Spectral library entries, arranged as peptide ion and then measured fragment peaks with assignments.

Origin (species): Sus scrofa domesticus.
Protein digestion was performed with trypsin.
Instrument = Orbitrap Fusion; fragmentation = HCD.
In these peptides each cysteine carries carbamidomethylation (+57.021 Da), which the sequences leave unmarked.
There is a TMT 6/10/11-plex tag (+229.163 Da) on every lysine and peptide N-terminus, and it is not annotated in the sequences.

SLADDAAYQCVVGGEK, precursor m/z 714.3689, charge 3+
101.0709(6) = Imm-Q|110.0712(6)|120.0808(7)|133.0430(6) = Imm-C(cam)|136.0756(66) = Imm-Y|158.0922(6)|173.4903(18)|175.1188(31)|198.0871(7)|230.1700(58) = tag ion
232.1114(8)|248.1807(16)|259.1401(8)|292.1291(13) = internal YQ|351.7314(5)|361.1508(9)|376.2757(43) = y1|401.7109(10)|447.3138(5)|458.2808(7)
505.3180(7) = y2|562.3398(20) = y3|568.8528(10)|569.3551(34)|571.3407(7)|582.3448(9)|582.8461(11)|586.3378(5)|616.3503(12) = b4|619.3613(75) = y4
626.8693(7)|628.3414(12)|633.4127(5)|639.3666(17)|639.8666(19)|642.3759(7)|646.3472(11)|662.8058(5)|663.3069(6)|689.4001(9)
704.8892(5)|718.4293(49) = y5|720.4457(7)|731.3774(39) = b5|741.4267(6)|745.4109(7)|771.4202(8)|802.4142(42) = b6|817.4982(8) = y6|845.4564(8) = a7
873.4525(100) = b7|900.4623(6)|977.5272(10) = y7|981.5768(6)|1008.5244(5) = a8|1009.5310(6)|1036.5165(27) = b8|1164.5707(8) = b9|1233.5933(5)|1251.6349(5) = y9-NH3
1252.6389(5) = y9-NH3 M+1|1267.6523(5)|1268.6488(18) = y9|1269.6534(37)
Confidence: near certain